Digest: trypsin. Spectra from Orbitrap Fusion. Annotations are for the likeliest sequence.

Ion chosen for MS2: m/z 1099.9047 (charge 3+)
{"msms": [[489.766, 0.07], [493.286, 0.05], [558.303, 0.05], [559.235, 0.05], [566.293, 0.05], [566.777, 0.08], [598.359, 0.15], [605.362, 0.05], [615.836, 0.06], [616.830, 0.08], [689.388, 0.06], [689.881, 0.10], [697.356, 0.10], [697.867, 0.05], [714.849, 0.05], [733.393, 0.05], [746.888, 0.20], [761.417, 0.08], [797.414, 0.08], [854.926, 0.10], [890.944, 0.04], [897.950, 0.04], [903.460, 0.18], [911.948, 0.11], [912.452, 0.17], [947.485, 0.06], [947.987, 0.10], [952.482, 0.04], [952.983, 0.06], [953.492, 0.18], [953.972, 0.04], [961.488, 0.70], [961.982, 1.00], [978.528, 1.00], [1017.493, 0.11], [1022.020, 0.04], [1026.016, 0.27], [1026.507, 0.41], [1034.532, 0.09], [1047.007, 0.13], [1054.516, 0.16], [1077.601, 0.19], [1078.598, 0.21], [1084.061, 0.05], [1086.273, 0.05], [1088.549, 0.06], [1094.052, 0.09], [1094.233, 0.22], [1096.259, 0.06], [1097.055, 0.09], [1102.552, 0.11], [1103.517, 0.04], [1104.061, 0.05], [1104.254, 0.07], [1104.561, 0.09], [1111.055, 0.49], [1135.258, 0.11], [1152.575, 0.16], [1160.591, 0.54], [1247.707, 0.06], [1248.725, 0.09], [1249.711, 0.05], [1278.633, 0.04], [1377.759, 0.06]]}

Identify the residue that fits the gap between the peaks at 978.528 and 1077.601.
The gap comes to 99.073. The residue that fits is valine (V), residue mass 99.068.

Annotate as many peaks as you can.
* 605.36 = y5
* 978.53 = y8
* 489.77 = y8²⁺
* 1077.60 = y9
* 1247.71 = y11
* 903.46 = y16²⁺
* 1034.53 = y18²⁺
* 1084.06 = y19²⁺
* 598.36 = b5
* 761.42 = b6
* 566.29 = b9²⁺
* 615.84 = b10²⁺
* 697.36 = b11²⁺
* 746.89 = b12²⁺
* 797.41 = b13²⁺
* 854.93 = b14²⁺
* 911.95 = b15²⁺
* 961.49 = b16²⁺
* 1026.02 = b17²⁺
* 1054.52 = b18²⁺
* 1111.06 = b19²⁺
* 1160.59 = b20²⁺
* 952.48 = b16-H2O²⁺
* 952.98 = b16-NH3²⁺
* 1017.49 = b17-NH3²⁺
* 1102.55 = b19-NH3²⁺
* 1094.23 = precursor-NH3³⁺
* 912.45 = b15²⁺ 13C
* 961.98 = b16²⁺ 13C
* 1078.60 = y9 13C

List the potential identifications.
1. DKIQLYQNQVYVTDNVEGIVPEFLTMLK (secure, 99%)